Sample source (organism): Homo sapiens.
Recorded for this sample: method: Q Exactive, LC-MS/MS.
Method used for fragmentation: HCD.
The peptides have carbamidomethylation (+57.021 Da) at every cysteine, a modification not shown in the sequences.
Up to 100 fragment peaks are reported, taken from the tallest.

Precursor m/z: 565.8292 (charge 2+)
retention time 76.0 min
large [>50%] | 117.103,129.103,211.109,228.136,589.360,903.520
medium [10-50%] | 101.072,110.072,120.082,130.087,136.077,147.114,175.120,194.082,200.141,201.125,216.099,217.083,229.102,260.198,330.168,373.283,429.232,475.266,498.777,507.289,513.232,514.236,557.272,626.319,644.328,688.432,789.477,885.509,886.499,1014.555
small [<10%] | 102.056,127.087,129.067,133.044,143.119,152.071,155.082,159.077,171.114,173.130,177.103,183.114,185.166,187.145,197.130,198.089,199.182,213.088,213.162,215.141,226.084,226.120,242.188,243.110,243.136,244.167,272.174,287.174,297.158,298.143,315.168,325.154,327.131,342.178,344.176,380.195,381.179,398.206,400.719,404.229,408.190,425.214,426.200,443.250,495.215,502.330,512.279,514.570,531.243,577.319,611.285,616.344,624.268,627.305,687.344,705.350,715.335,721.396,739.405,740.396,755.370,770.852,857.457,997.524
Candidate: VQNTVSELIK (99%)
PTMs: none | Elemental formula: C49H87N13O17 | Monoisotopic mass: 1129.6343 Da | Error: +8.4 ppm | Bonds covered: 8 of 9 | Source protein: 2,4-dienoyl-CoA reductase [(3E)-enoyl-CoA-producing], mitochondrial (DECR1, Q16698) | Residues: 124-133 | Protein's organism: Homo sapiens | Observed mass: 1129.644 Da
Peak assignments: 147.114 is y1; 260.198 is y2; 373.283 is y3; 502.330 is y4; 589.360 is y5; 688.432 is y6; 789.477 is y7; 903.520 is y8; 228.136 is b2; 342.178 is b3; 129.103 is y1-H2O; 130.087 is y1-NH3; 242.188 is y2-H2O; 885.509 is y8-H2O; 886.499 is y8-NH3; 1014.555 is y9-NH3; 507.289 is y9-H2O++; 211.109 is b2-NH3; 325.154 is b3-NH3; 425.214 is b4-H2O; 426.200 is b4-NH3; 200.141 is a2; 173.130 is internal TV-CO; 183.114 is internal TV-H2O; 198.089 is internal NT-H2O; 201.125 is internal TV; 215.141 is internal EL-CO; 216.099 is internal NT; 217.083 is internal SE; 243.110 is internal QN; 243.136 is internal EL; 297.158 is internal NTV-H2O; 315.168 is internal NTV; 330.168 is internal SEL; 443.250 is internal SELI; 101.072 is Q immonium; 102.056 is E immonium